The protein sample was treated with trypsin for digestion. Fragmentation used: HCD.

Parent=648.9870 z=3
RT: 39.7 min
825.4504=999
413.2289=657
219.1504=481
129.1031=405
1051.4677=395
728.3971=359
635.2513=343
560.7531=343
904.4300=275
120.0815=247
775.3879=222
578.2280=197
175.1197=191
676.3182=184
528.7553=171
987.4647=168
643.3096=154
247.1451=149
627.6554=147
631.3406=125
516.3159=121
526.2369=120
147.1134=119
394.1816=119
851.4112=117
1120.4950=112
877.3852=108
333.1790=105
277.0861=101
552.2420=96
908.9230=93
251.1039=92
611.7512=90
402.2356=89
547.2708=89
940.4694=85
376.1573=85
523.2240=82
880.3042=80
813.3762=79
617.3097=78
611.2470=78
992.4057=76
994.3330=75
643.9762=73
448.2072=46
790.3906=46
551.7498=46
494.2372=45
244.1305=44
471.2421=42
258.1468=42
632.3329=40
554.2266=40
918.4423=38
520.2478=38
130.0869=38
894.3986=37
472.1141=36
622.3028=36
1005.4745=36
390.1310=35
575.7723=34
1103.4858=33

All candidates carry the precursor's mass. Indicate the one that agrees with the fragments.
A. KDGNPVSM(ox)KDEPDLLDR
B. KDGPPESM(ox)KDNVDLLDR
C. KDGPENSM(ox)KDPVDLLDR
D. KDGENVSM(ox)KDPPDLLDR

The peptide is KDGENVSM(ox)KDPPDLLDR (D). Compare the matched b and y ions: 7 for A, 6 for B, 6 for C and 15 for D.

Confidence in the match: 99%
Annotation:
mz,ion
825.45,y7
413.23,y7++
728.40,y6
560.75,b10++
175.12,y1
987.46,b9-H2O
643.31,b6
627.66,prec-CH4SO+++
631.34,y5
516.32,y4
851.41,y15++
1120.50,b10
877.39,b8
552.24,b10-NH3++
908.92,y16++
940.47,y8
813.38,b8-CH4SO
551.75,b10-H2O++
494.24,b9-H2O++
244.13,b2
1005.47,b9
1103.49,b10-NH3